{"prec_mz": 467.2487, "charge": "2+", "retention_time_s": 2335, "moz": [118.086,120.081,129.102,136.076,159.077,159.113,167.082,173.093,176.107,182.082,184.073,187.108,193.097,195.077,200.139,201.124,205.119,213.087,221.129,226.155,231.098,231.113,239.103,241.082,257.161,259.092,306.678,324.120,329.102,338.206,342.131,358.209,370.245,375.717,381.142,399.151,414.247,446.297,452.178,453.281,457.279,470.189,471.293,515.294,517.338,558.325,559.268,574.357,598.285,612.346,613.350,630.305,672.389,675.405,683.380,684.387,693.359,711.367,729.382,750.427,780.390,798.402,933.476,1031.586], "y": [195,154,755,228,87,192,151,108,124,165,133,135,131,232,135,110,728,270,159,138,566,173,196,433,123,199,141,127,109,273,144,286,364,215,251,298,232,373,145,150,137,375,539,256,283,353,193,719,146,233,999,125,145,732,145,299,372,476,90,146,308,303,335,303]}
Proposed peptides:
  EETGAKISV (prob. 99%)
Modifications: none
Matched intensity: 42%
Cleavages seen: 6 of 8
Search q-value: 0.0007
Protein's organism: Homo sapiens
Stretches of unproven order: K6-I7
Identified fragments:
675.41	y7+
205.12	y2+
574.36	y6+
231.10	a2+
711.37	b7-H2O+
241.08	b2-H2O+
470.19	b5-H2O+
446.30	y4+
370.25	internal-GAKI
798.40	b8-H2O+
399.15	b4-H2O+
358.21	internal-TGAK
517.34	y5+
338.21	y7++
259.09	b2+
118.09	y1+
598.29	b6-H2O+
342.13	b3-H2O+
187.11	y2-H2O+
257.16	internal-GAK
729.38	b7+

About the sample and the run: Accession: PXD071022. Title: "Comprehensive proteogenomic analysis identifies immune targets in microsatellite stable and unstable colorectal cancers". Species: Homo sapiens. Experimental condition: material: primary tumor tissue (colon); clinical group: colorectal adenocarcinoma; extract: HLA class I peptides (W6/32 immunoprecipitation). Digestion: none; peptides measured without protease treatment. The measurements were made on Orbitrap Ascend.